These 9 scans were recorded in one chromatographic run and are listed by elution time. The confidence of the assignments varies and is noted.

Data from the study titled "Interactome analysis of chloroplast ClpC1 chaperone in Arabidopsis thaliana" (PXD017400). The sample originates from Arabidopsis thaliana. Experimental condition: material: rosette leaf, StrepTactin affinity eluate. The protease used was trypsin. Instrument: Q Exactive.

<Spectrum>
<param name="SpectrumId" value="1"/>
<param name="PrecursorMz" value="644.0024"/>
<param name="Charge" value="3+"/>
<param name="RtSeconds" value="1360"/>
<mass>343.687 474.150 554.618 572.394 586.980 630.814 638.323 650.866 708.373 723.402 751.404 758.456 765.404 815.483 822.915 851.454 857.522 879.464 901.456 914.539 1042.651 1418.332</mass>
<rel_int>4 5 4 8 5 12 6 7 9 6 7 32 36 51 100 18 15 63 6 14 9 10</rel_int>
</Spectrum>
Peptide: ATLDNDEEKVGADIVK[Carbamidomethyl]R
Chance of being right: 0.65
Neutral mass: 1928.985 Da
Ions assigned:
474.150: int DNDE
572.394: y4
638.323: prec-NH3+++
650.866: y11++
708.373: y12++
758.456: y6
765.404: y13++
815.483: y7
822.915: y14++
879.464: y15++
914.539: y8
1042.651: y9

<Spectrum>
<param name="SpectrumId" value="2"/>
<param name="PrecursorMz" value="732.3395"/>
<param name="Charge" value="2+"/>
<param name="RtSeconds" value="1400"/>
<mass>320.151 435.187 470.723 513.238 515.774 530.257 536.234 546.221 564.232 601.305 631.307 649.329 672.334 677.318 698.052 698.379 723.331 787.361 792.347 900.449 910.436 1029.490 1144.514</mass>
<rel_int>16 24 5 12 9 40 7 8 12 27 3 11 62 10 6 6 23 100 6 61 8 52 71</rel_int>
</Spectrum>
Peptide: [Formyl]-KYDEIDAAPEER
Chance of being right: 0.65
Not ruled out: K[Formyl]YDEIDAAPEER (prob. 0.25)
Too few site-determining ions to place the modification firmly.
Neutral mass: 1462.664 Da
Ions assigned (first sequence):
435.187: b3
513.238: y4-NH3
530.257: y4
536.234: a4
546.221: b4-H2O
564.232: b4
601.305: y5
672.334: y6
677.318: b5
723.331: prec-H2O++
787.361: y7
792.347: b6
900.449: y8
1029.490: y9
1144.514: y10

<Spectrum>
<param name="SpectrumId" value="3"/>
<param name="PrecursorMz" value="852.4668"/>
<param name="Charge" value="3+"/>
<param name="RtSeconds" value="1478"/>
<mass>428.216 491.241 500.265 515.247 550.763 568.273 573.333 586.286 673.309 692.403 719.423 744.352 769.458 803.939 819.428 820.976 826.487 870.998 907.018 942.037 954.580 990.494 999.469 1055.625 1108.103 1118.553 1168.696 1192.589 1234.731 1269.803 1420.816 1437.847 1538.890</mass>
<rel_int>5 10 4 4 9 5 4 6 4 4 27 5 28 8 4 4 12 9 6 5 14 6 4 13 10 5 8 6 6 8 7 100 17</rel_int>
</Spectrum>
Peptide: TPAASSASAATTTPATLTK[Carbamidomethyl]PVGVNVGK
Chance of being right: 0.70
Neutral mass: 2554.379 Da
Ions assigned:
428.216: b5
515.247: b6
568.273: b7-H2O
573.333: y6
586.286: b7
673.309: b8
719.423: y14++
744.352: b9
769.458: y8
870.998: y17++
942.037: y19++
954.580: y9
999.469: b12-H2O
1055.625: y10
1108.103: y23++
1168.696: y11
1420.816: y14-NH3
1437.847: y14
1538.890: y15

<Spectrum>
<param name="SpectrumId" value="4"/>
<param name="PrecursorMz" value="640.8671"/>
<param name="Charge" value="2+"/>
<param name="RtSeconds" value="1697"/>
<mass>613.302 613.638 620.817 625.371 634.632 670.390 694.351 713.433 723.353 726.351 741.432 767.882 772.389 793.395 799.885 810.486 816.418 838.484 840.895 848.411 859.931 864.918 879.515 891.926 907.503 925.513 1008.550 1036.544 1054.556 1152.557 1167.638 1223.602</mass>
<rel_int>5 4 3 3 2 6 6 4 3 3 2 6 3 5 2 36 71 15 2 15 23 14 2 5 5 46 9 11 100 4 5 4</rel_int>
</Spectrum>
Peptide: LIES[Formyl]PAPGIISR
Chance of being right: 0.65
Not ruled out: LIESPAPGIIS[Formyl]R (prob. 0.25)
Too few site-determining ions to place the modification firmly.
Source protein: ATP synthase subunit alpha, chloroplastic (atpA, P56757) | Residues: 129-140 | Protein's organism: Arabidopsis thaliana | Neutral mass: 1279.720 Da
Ions assigned (first sequence):
625.371: y6-NH3
713.433: y7
810.486: y8
907.503: y9-H2O
925.513: y9
1036.544: y10-H2O
1054.556: y10
1167.638: y11

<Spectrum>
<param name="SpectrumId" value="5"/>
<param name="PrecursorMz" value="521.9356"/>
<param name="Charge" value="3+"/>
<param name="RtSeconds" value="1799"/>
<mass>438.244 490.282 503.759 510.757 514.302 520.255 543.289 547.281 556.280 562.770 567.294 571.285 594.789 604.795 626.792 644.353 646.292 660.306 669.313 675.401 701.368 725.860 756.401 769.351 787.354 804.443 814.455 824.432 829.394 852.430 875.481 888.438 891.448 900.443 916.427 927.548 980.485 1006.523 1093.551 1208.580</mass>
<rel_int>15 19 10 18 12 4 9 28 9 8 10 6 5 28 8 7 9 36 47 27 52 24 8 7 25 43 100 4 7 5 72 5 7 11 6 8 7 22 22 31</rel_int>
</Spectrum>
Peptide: LLEDSMAEK[Carbamidomethyl]MLAR
Chance of being right: 0.90
Intensity explained: 53% | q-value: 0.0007 | Neutral mass: 1562.785 Da
Ions assigned:
438.244: y7++
490.282: y4
547.281: y9++
604.795: y10++
660.306: y11-H2O++
669.313: y11++
675.401: y5
725.860: y12++
804.443: y6
875.481: y7
1006.523: y8
1093.551: y9
1208.580: y10

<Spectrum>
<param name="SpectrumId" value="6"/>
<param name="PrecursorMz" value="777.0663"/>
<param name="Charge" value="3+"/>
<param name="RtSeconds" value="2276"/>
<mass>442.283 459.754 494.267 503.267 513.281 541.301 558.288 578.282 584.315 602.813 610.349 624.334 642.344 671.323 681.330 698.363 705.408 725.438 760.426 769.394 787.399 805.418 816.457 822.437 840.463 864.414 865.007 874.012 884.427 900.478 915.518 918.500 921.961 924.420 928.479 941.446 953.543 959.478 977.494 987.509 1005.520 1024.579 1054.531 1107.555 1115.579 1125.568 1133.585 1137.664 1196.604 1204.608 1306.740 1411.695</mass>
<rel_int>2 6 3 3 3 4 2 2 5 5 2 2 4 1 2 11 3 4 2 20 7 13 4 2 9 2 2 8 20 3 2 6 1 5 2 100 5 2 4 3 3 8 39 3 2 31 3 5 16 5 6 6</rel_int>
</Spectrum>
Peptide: VQLAETYLSQAALGDANAD[Dehydrated]AIGR
Chance of being right: 0.80
Neutral mass: 2328.177 Da
Ions assigned:
513.281: y5
541.301: b5
584.315: y6
624.334: b6-H2O
642.344: b6
681.330: y7-NH3
698.363: y7
769.394: y8
787.399: b7-H2O
805.418: b7
884.427: y9
900.478: b8-H2O
918.500: b8
924.420: y10-NH3
941.446: y10
959.478: y19++
987.509: b9-H2O
1005.520: b9
1054.531: y11
1107.555: y12-H2O
1115.579: y22++
1125.568: y12
1133.585: b10
1196.604: y13
1204.608: b11
1411.695: y15

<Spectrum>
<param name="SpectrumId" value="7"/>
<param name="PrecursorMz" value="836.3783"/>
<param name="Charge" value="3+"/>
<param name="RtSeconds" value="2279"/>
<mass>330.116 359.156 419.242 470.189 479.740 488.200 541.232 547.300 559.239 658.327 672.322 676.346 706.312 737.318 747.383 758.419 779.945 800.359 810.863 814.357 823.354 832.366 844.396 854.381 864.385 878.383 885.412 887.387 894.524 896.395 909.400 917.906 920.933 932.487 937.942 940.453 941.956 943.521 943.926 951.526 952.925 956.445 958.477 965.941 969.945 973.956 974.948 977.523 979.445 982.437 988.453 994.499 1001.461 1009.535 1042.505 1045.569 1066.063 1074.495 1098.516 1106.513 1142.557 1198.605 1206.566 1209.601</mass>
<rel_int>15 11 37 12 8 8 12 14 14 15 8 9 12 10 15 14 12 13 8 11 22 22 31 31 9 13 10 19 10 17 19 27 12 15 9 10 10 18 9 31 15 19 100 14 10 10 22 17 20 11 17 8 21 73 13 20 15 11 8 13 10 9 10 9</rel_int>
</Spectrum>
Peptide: no peptide assigned
Neutral mass: 2506.113 Da

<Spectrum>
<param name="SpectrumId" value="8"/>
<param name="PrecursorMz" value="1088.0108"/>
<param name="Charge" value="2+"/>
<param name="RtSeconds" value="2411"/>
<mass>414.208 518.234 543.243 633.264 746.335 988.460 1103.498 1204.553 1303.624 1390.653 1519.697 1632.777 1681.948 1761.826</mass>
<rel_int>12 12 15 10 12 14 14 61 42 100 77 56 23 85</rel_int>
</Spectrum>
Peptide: NADIELESVTDEIIDNN[Deamidated]GGR
Chance of being right: 0.80
Not ruled out: NADIELESVTDEIIDN[Deamidated]NGGR (prob. 0.15)
Too few site-determining ions to place the modification firmly.
Neutral mass: 2174.007 Da
Ions assigned (first sequence):
518.234: y5
543.243: b5
633.264: y6
1103.498: y10
1204.553: y11
1303.624: y12
1390.653: y13
1519.697: y14
1632.777: y15
1761.826: y16

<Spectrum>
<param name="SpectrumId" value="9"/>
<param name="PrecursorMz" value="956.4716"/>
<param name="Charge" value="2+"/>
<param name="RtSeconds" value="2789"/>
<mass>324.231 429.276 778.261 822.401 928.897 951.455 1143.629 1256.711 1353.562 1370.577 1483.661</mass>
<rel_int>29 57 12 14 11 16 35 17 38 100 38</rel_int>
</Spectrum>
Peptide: ELLSSYEFNGDDIPIIS
Chance of being right: 0.60
Neutral mass: 1910.929 Da
Ions assigned:
429.276: y4
822.401: b7
951.455: b8-H2O
1353.562: b12-NH3
1370.577: b12
1483.661: b13